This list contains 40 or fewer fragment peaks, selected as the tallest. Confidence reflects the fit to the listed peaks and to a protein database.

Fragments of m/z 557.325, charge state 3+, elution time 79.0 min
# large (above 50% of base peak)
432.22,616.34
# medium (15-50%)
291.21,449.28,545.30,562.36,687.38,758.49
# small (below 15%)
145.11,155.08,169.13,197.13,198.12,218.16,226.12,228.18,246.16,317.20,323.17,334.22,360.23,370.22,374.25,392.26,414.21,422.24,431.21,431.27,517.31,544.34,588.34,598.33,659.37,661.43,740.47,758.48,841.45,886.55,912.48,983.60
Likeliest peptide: (itraq4)-TADIAAPGAPVIGTK(itraq4)
Certainty: very high, 99%
Lower-ranked matches: nothing close
Modifications: an iTRAQ 4-plex tag on the N-terminus and an iTRAQ 4-plex tag on K15
Calculated monoisotopic mass: 1668.9654 Da
Bond coverage: 14 of 14
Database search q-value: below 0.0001
From protein: 3-isopropylmalate dehydrogenase (leuB, B7J4T5)
Position in protein: 330-344
Neutral mass: 1668.953 Da
Residues whose order the peaks leave open: none
Interpreted peaks: internal PG 155.08 | internal PV-CO 169.13 | internal PV 197.13 | a1 218.16 | internal APG 226.12 | b1 246.16 | y1 291.21 | b2 317.20 | internal PGAP 323.17 | y2-H2O 374.25 | y2 392.26 | b3-H2O 414.21 | y3-H2O 431.27 | b3 432.22 | y3 449.28 | a4 517.31 | b4 545.30 | y4 562.36 | b5-H2O 598.33 | b5 616.34 | y5 661.43 | b6 687.38 | y6-H2O 740.47 | y6 758.49 | b8 841.45 | y8 886.55 | b9 912.48 | y9 983.60

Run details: Derived from Acidithiobacillus ferrooxidans ATCC 53993. Experimental condition: strain: ATCC 53993; material: cells; itraq mix: control (114), adapted to 100 mM CdSO4 (115), 60 min shock in 75 mM CdSO4 (116). The protease used was trypsin. The instrument used was TripleTOF 5600.